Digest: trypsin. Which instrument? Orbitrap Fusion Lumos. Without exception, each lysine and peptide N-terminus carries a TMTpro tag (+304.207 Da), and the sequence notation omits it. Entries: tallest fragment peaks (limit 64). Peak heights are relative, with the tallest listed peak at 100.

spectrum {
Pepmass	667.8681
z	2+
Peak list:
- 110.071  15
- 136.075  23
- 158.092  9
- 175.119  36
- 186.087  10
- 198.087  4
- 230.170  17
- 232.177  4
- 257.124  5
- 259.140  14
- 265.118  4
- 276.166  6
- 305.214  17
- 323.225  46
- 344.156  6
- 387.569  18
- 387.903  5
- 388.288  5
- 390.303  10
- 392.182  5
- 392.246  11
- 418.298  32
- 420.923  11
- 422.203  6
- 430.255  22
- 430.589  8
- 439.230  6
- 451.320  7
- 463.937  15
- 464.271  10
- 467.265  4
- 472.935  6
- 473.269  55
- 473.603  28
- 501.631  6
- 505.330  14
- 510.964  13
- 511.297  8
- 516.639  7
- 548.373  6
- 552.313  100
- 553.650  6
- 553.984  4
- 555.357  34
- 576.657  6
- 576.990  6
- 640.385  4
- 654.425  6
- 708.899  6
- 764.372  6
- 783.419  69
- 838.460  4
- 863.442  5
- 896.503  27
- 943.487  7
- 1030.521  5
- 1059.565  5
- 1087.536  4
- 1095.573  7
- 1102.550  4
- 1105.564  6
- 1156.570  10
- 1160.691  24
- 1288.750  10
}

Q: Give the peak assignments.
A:
Y immonium 136.08
y1-NH3 158.09
y1 175.12
y2-NH3 259.14
y2 276.17
tag ion 305.21
int. LYD 392.18
b1 392.25
y3-NH3 422.20
y3 439.23
b2 505.33
y4 552.31
b4 783.42
b5 896.50
y7 943.49
b6 1059.57

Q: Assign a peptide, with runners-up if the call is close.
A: SLYDLYTR (prob. 0.99)

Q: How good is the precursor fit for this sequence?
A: Since the calculated m/z is 667.8674, the error works out to +1.0 ppm.

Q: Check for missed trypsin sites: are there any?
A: None.

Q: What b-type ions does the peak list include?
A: b1, b2, b4, b5 and b6.

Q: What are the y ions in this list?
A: y1, y2, y3, y4 and y7.